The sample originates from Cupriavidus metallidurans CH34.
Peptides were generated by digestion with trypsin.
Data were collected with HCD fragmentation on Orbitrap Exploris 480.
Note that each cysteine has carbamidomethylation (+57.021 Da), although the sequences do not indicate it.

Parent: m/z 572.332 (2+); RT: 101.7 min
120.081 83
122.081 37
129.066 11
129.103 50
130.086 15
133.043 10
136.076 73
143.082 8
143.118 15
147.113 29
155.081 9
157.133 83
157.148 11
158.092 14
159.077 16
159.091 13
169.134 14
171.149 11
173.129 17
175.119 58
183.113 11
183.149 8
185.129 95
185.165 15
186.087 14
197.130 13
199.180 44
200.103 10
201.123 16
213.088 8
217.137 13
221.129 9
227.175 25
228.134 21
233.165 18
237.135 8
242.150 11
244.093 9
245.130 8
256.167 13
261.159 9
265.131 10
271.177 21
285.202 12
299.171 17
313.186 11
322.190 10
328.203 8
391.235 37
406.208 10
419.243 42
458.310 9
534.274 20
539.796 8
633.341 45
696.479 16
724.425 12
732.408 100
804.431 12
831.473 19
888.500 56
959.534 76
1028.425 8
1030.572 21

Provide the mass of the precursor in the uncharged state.
That works out to 1142.649 Da: (m/z − 1.00728) × 2.

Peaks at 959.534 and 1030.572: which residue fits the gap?
The peaks are 71.038 apart, matching alanine (A) with residue mass 71.037.

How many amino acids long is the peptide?
It contains 11 residues.

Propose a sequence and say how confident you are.
LAAGVVVDLMR
Estimated probability: 0.99

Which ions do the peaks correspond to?
129.066 internal AG, 143.082 internal AA, 157.133 a2, 158.092 y1-NH3, 175.119 y1, 185.129 b2, 200.103 internal AAG, 228.134 internal AGV, 256.167 b3, 299.171 internal AAGV, 313.186 b4, 419.243 y3, 534.274 y4, 633.341 y5, 732.408 y6, 831.473 y7, 888.500 y8, 959.534 y9, 1030.572 y10

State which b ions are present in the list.
b2, b3 and b4.